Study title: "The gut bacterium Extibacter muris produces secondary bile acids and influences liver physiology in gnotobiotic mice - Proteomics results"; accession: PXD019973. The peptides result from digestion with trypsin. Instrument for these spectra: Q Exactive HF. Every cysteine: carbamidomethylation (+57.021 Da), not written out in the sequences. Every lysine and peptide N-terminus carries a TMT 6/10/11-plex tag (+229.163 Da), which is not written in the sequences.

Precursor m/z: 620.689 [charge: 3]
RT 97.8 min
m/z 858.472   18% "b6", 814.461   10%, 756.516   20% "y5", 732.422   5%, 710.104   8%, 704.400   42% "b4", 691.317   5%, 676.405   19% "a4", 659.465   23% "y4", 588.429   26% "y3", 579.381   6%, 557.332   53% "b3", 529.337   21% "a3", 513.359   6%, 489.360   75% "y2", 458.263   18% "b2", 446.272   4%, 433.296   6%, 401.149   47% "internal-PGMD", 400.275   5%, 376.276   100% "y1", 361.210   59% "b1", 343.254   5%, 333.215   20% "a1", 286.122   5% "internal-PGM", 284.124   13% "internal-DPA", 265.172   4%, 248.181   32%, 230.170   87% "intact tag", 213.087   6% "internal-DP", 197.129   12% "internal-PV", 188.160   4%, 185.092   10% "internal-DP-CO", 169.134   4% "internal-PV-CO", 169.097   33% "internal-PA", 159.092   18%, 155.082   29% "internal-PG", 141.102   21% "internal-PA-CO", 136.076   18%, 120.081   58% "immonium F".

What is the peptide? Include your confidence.
1. MPVFPGMDPAVLK (confidence 0.99)

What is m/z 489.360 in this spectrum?
At m/z 489.360: y2, corresponding to the last 2 residues (LK), charge 1+.

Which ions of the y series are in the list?
y1, y2, y3, y4 and y5.